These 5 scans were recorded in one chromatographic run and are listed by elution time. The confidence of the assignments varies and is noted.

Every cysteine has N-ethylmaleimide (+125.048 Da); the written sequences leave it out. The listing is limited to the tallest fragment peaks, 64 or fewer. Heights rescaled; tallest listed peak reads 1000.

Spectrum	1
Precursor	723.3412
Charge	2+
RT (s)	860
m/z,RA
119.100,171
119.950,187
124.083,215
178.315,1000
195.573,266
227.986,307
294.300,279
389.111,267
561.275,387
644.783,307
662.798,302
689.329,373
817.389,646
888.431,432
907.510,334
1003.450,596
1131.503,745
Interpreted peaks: y7+ = 561.28; y9+ = 689.33; y11+ = 817.39; y12+ = 888.43; y13+ = 1003.45; y15+ = 1131.50
Sequence: AATAGADAGAGAGAGGGSR 90%
Formula: C55H92N22O24
Error: +1.6 ppm
Cleavages seen: 6 of 18
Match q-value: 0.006

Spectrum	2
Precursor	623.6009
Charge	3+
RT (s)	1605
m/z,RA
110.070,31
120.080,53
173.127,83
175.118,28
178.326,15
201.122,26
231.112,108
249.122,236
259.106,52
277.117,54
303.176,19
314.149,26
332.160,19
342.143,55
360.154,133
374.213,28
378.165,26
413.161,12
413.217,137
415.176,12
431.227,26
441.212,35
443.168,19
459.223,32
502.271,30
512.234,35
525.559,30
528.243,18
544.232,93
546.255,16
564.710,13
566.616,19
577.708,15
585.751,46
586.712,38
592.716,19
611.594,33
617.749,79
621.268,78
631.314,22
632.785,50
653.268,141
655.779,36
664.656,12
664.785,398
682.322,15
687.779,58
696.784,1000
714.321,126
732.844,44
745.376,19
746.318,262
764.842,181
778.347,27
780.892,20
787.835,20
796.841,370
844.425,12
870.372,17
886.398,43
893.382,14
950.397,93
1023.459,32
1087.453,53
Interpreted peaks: y1+ = 175.12; y2+ = 303.18; y3+ = 374.21; y4+ = 502.27; y5+ = 631.31; y6+ = 778.35; y7+ = 893.38; y8+ = 950.40; y9+ = 1087.45; y9++ = 544.23; y10++ = 617.75; y11++ = 653.27; y12++ = 696.78; y13++ = 746.32; y14++ = 796.84; y15++ = 870.37; b2+ = 277.12; b3+ = 378.17; y8-CH4SO+ = 886.40; y9-CH4SO+ = 1023.46; y9-CH4SO++ = 512.23; y10-CH4SO++ = 585.75; y11-CH4SO++ = 621.27; y12-CH4SO++ = 664.79; y12-H2O++ = 687.78; y13-CH4SO++ = 714.32; y14-CH4SO++ = 764.84; y14-H2O++ = 787.84; b2-H2O+ = 259.11; b3-H2O+ = 360.15; b4-H2O+ = 459.22; b5-H2O+ = 546.26; a2+ = 249.12; internal TV-CO = 173.13; internal TV = 201.12; internal AM[Oxidation]HG = 413.16; internal SAM[Oxidation]H = 443.17; H immonium = 110.07; F immonium = 120.08
Sequence: EFTVSAM[Oxidation]HGDM[Oxidation]EQAQR 99%
Formula: C75H117N23O29S2
Error: -1.1 ppm
Cleavages seen: 15 of 15
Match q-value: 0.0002

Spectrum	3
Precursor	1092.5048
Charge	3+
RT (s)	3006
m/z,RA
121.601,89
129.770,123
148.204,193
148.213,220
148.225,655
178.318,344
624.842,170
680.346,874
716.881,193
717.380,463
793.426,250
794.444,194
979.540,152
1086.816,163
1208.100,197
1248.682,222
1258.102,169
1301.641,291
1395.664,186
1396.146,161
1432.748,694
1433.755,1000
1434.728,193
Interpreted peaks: y6+ = 680.35; y7+ = 793.43; y9+ = 979.54; y12+ = 1248.68; y12++ = 624.84; y14+ = 1432.75; y14++ = 716.88; precursor-NH3+++ = 1086.82; y14+ iso1 = 1433.76
Sequence: WGDQSTSTSSSAGSTSSSAAPSPATSVLPSPSHR 60%; or something unlisted 40%

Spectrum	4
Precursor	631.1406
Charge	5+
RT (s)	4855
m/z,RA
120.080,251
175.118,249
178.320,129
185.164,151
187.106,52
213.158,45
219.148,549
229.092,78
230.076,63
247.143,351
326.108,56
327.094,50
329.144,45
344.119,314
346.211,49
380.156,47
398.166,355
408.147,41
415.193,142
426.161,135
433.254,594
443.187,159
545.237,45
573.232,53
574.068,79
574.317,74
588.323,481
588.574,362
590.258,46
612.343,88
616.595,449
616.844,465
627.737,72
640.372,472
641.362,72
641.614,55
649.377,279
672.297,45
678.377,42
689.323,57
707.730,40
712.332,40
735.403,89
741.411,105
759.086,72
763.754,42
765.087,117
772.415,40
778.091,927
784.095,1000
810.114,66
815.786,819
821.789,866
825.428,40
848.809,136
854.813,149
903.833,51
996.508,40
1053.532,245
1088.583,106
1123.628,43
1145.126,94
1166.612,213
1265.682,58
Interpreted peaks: y1+ = 175.12; y11++ = 649.38; y11+++ = 433.25; y18+++ = 707.73; y19+++ = 741.41; y20+++ = 765.09; y21+++ = 784.10; y22+++ = 821.79; y23+++ = 854.81; y24+++ = 903.83; b3+ = 229.09; b4+ = 344.12; b5+ = 443.19; b6+ = 590.26; b7+ = 689.32; y11-H2O++ = 640.37; b4-H2O+ = 326.11; b4-NH3+ = 327.09; b5-NH3+ = 426.16; b6-NH3+ = 573.23; b7-NH3+ = 672.30; a5+ = 415.19; precursor-NH3^5 = 627.74; internal VI-CO = 185.16; internal VI = 213.16; internal VF-CO = 219.15; internal ND = 230.08; internal VF = 247.14; internal NDV = 329.14; internal VFV = 346.21; F immonium = 120.08
Sequence: GGNDVFVIGATNRPDLLDPALLRPGRFDR 90%
Formula: C139H223N43O41
Error: -0.6 ppm
Cleavages seen: 11 of 28
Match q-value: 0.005

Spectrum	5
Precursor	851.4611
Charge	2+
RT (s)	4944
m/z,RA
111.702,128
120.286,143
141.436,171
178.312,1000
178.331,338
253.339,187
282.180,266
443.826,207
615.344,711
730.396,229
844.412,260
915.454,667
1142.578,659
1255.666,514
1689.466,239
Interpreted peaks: y5+ = 615.34; y7+ = 844.41; y8+ = 915.45; y10+ = 1142.58; y11+ = 1255.67; b3-H2O+ = 282.18
Sequence: VSLFLNLANDPTIER 90%
Formula: C76H124N20O24
Error: -1.2 ppm
Cleavages seen: 5 of 14
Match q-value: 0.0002

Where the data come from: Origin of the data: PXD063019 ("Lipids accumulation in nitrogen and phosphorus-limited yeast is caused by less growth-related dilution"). Species listed for the study: Yarrowia lipolytica and Rhodotorula toruloides. Sample details: strain: IFO0880; material: cells; method: label-free data-dependent acquisition, Orbitrap Fusion Lumos. Protease used: trypsin. Fragmentation type: HCD.